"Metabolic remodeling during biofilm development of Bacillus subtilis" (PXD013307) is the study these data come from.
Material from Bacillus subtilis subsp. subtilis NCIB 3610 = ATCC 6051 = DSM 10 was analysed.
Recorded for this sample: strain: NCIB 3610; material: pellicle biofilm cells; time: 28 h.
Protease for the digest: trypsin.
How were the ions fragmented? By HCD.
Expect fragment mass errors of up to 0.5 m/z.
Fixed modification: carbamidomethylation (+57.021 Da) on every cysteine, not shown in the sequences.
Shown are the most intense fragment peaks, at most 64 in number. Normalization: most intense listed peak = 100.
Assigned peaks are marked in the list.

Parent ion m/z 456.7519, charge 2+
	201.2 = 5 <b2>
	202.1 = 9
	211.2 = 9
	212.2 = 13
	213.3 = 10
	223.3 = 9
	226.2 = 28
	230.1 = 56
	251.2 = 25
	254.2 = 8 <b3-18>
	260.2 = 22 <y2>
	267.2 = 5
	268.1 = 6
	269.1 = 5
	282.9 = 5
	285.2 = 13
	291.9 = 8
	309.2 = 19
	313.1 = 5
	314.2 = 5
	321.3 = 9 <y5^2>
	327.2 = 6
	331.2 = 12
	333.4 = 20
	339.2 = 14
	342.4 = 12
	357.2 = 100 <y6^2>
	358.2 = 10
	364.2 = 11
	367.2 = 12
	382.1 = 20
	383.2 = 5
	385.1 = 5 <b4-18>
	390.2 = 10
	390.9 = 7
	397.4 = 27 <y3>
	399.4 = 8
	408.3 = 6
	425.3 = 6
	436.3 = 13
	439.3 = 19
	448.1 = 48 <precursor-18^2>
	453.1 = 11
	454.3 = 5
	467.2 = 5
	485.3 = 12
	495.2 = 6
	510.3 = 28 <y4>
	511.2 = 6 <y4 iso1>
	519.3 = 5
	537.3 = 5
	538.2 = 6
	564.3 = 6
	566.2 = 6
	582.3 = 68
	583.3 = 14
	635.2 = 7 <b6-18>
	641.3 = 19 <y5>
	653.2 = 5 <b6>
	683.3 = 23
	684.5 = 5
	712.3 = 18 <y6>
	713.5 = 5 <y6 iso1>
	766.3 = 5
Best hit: EAAMLHIK
ID confidence: high
Theoretical neutral mass: 911.4899 Da
Mass error: -0.7 ppm
Bonds covered: 5 of 7
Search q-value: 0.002
Neutral mass: 911.489 Da
Residues whose order the peaks leave open: E1-A2, I7-K8